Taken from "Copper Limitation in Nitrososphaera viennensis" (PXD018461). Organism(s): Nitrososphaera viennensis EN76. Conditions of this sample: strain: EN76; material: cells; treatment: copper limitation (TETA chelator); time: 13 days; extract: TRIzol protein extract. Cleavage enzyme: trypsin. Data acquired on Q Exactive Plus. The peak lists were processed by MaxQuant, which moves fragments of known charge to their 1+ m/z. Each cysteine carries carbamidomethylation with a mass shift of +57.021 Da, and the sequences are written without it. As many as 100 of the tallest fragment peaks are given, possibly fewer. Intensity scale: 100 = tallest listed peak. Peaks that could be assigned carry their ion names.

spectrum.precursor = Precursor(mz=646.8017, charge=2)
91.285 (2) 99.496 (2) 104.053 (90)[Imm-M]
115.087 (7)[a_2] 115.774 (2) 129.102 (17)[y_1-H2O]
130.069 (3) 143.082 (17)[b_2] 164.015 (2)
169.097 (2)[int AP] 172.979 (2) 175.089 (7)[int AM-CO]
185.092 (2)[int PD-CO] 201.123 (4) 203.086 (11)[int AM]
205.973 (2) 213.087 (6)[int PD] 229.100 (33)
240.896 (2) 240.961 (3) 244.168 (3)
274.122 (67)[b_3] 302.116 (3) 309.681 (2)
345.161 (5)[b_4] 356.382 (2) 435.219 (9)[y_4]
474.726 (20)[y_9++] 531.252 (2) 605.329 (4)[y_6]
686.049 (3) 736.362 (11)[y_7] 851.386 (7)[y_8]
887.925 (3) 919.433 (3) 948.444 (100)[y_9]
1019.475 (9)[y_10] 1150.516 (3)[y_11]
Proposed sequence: AAMAPDMGLNSSK [confident]
PTMs: none | Monoisotopic mass: 1291.5901 Da | Error: -0.9 ppm | From protein: Uncharacterized protein (NVIE_016910, A0A060HR21) | Protein positions: 28-40 | Precursor neutral mass: 1291.589 Da | Order not fixed by the main ion series: G8-L9, N10-K13